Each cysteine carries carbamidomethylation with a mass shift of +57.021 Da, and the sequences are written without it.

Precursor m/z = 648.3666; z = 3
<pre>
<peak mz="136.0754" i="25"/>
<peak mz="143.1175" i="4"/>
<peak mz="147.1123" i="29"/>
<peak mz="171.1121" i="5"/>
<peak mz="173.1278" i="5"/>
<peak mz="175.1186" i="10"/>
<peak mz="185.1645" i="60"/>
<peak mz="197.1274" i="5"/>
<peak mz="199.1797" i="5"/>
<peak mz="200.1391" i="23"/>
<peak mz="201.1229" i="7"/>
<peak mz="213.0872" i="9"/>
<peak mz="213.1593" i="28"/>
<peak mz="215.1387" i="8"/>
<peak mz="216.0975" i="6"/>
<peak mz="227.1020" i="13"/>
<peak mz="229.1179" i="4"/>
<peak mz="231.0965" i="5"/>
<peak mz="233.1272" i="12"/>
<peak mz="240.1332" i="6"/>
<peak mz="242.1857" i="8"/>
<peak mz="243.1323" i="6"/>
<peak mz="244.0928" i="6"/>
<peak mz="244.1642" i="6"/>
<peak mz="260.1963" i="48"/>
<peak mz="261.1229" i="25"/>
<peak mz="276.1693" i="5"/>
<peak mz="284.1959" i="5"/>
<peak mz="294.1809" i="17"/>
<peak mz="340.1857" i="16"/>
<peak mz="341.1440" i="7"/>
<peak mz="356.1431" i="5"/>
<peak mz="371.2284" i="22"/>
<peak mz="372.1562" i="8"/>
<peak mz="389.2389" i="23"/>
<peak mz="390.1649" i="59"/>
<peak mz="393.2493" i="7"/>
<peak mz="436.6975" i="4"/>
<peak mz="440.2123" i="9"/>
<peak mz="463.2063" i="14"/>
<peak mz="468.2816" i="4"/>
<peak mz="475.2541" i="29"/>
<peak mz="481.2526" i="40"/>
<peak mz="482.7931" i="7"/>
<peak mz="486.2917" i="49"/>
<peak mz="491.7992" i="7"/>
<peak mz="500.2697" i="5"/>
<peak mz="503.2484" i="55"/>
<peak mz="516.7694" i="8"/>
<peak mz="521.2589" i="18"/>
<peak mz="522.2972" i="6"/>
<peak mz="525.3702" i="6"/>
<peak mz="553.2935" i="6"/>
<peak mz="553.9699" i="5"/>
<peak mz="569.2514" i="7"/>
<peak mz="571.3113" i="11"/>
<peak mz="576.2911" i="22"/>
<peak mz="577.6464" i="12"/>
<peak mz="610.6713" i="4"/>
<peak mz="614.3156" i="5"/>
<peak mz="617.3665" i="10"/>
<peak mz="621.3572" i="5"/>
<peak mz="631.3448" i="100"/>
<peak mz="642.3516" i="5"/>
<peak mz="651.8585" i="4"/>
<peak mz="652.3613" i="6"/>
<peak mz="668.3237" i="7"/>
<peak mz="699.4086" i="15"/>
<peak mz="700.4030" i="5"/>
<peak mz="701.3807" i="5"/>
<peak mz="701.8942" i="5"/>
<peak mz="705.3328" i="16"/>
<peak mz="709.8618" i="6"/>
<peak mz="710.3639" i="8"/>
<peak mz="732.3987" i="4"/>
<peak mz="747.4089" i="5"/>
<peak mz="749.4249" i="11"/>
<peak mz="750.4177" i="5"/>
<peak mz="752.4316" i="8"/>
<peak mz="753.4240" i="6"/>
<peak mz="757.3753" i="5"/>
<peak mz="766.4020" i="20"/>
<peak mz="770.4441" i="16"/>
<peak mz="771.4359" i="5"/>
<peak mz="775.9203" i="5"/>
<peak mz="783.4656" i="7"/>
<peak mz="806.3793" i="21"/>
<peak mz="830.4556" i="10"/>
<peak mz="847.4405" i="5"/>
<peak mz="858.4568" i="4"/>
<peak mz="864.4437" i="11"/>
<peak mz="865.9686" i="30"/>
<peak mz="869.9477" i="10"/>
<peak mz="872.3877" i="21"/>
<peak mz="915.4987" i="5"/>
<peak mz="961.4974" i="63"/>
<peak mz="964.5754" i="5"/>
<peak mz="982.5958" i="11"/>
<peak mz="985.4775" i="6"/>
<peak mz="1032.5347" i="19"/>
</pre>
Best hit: LVAKLEEKAPDQVEVFK, 0.99
PTMs: none; Calculated monoisotopic mass: 1942.0775 Da; Organism: Nasonia vitripennis; Measured neutral mass: 1942.078 Da; Residues whose order the peaks leave open: none
Fragment annotation: 147.1123 y1, 294.1809 y2, 393.2493 y3, 197.1274 y3^2, 522.2972 y4, 621.3572 y5, 749.4249 y6, 864.4437 y7, 961.4974 y8, 481.2526 y8^2, 1032.5347 y9, 516.7694 y9^2, 709.8618 y12^2, 766.4020 y13^2, 830.4556 y14^2, 553.9699 y14^3, 865.9686 y15^2, 577.6464 y15^3, 915.4987 y16^2, 610.6713 y16^3, 213.1593 b2, 284.1959 b3, 525.3702 b5, 783.4656 b7, 982.5958 b9, 491.7992 b9^2, 775.9203 b14^2, 276.1693 y2-H2O, 732.3987 y6-NH3, 964.5754 b9-H2O, 482.7931 b9-H2O^2, 185.1645 a2, 341.1440 PDQ internal, 371.2284 KLE internal, 440.2123 PDQV internal, 475.2541 VEVF internal, 500.2697 KLEE internal, 569.2514 PDQVE internal, 668.3237 PDQVEV internal, 710.3639 y12^2 M+1

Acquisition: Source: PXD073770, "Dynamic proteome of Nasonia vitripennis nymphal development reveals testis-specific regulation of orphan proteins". Sample source (organism): Nasonia vitripennis. Proteins were cut into peptides with trypsin. The mass spectrometer was Q Exactive HF.